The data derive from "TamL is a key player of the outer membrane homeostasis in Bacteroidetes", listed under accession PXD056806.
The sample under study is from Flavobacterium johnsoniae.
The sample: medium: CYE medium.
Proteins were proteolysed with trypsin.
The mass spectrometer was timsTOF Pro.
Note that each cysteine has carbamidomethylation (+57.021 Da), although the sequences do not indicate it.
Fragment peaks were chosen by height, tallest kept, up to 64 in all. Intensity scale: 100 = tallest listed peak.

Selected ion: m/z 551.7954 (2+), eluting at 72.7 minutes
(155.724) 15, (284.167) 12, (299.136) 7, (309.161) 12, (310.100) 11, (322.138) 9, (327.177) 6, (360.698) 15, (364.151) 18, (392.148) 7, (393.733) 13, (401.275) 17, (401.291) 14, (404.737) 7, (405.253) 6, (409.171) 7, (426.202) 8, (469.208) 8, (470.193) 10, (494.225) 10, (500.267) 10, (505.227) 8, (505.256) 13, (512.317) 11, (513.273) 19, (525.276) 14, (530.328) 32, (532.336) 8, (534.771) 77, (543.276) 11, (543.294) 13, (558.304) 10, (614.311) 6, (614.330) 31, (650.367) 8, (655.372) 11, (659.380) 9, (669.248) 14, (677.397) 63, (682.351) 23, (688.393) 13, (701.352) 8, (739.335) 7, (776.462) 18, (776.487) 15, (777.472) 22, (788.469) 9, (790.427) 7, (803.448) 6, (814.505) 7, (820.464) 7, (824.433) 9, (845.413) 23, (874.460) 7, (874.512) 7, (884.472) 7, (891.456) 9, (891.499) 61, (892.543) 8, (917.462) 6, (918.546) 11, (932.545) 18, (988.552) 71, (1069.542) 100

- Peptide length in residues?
  Peptide length = 9 residues.

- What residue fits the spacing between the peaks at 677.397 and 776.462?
  The spacing comes out at 99.065. That corresponds to valine (V), residue mass 99.068.

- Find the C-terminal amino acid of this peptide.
  Arginine (R)

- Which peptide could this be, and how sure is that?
  NPDVFELIR
Certainty: near certain, 99%

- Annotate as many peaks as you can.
  299.136 = a3, 310.100 = b3-NH3, 401.291 = y3, 409.171 = b4-NH3, 426.202 = b4, 512.317 = y4-H2O, 530.328 = y4, 543.276 = precursor-NH3(2+), 659.380 = y5-H2O, 677.397 = y5, 701.352 = PDVFEL internal, 776.462 = y6, 874.460 = y7-NH3, 891.499 = y7, 988.552 = y8

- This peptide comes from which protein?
  Argininosuccinate lyase (argH, A0A1J7BQQ0), residues 285 to 293.